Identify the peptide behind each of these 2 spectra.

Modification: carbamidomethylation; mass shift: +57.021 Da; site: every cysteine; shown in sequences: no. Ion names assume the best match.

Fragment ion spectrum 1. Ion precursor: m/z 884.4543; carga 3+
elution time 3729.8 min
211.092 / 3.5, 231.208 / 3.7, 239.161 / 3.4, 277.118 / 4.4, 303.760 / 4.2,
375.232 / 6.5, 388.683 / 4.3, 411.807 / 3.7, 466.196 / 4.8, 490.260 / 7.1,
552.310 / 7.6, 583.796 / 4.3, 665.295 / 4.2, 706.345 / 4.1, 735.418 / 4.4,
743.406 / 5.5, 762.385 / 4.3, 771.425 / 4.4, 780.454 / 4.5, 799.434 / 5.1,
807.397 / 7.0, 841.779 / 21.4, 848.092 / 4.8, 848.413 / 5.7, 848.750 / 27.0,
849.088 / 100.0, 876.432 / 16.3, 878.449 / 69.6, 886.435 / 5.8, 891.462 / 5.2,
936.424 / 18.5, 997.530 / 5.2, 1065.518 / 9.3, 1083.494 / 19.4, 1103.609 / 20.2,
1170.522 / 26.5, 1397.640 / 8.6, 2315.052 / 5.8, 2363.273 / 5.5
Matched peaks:
- y3+, 375.232
- y4+, 490.260
- y6+, 706.345
- y7+, 807.397
- y8+, 936.424
- y9+, 1083.494
- y10+, 1170.522
- y13+, 1397.640
- b4-H2O+, 466.196
- parent-H2O+++, 878.449
Peptide candidates:
* EPEQLRKLFIGGLSFETTDDSLR: very likely
Calculated monoisotopic mass: 2650.3602 Da
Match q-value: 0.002
Protein: Heterogeneous nuclear ribonucleoprotein A3 (HNRNPA3, P51991)
Protein positions: 30-52
Neutral mass: 2650.341 Da

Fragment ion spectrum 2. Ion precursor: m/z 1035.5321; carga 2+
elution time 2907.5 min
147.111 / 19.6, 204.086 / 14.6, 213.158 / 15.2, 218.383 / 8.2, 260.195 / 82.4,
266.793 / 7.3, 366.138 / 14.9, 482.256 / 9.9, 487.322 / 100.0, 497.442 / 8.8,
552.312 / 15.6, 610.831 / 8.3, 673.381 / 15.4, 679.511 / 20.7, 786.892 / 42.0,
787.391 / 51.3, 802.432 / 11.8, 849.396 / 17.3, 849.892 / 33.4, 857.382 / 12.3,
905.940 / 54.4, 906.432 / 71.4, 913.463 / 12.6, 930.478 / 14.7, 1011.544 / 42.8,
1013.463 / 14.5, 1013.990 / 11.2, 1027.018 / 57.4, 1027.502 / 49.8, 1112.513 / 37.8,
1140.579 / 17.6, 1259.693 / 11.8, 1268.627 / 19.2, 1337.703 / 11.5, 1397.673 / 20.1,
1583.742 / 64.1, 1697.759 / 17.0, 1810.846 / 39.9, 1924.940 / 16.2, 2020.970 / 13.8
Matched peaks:
- y1+, 147.111
- y2+, 260.195
- y4+, 487.322
- y6+, 673.381
- y7+, 802.432
- y8+, 930.478
- y13++, 786.892
- b2+, 213.158
- b9+, 1011.544
- b10+, 1140.579
- b11+, 1268.627
- b12+, 1397.673
- b14+, 1583.742
- b15+, 1697.759
- b15++, 849.396
- b16+, 1810.846
- b16++, 905.940
- y8-NH3+, 913.463
- parent-NH3++, 1027.018
- y13++ iso1, 787.391
- b15++ iso1, 849.892
Peptide candidates:
* LVVADREEVEQEADNILK: near certain
Calculated monoisotopic mass: 2069.0641 Da
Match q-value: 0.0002
Protein: Diphthine methyl ester synthase (DPH5, Q9H2P9)
Protein positions: 53-70
Neutral mass: 2069.050 Da

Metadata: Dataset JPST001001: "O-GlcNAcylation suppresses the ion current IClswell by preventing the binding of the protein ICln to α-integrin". The biological source of the sample is Homo sapiens. The protease here was trypsin. The measurements were made on Q Exactive.